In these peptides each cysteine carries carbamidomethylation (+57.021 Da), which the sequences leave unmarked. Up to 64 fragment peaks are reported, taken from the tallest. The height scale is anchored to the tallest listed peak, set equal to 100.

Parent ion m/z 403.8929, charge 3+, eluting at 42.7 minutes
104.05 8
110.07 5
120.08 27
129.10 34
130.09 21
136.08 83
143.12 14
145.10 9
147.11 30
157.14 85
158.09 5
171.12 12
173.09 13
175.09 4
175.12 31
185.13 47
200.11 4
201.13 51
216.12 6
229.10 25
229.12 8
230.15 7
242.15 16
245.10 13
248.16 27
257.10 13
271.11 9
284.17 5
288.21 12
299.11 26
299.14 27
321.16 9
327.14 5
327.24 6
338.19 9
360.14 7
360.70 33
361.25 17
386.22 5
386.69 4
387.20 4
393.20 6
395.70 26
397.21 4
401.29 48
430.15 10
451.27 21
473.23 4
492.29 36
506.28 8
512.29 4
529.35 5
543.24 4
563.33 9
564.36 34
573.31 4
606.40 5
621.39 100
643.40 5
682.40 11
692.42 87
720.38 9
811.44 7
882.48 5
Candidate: DIVAEGIDIHK
Match probability: 0.90
Molecular formula: C53H88N14O18; Bond coverage: 7 of 10; Source protein: ABC transporter ATP-binding protein (oppF, A0A1D2KE04); Protein positions: 112-122; Taxon: Brochothrix thermosphacta; Neutral mass: 1208.657 Da
Peak labels:
110.07: imm. H
129.10: y(1)-H2O
130.09: y(1)-NH3
147.11: y(1)
201.13: a(2)
229.12: b(2)
284.17: y(2)
397.21: y(7)-H2O²⁺
512.29: y(4)
682.40: y(6)
811.44: y(7)
882.48: y(8)
Likely also present: IAGLLYR [z=2] - y(1) 175.12, b(2) 185.13, b(3) 242.15, y(2) 338.19, y(3) 451.27, y(4) 564.36, y(6) 692.42

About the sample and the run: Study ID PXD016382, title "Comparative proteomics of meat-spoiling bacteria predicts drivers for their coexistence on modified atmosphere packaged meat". Sample details: material: bacterial cells; medium: meat simulation medium; time: exponential growth phase. Digestion: trypsin. Setup: Q Exactive HF-X, HCD.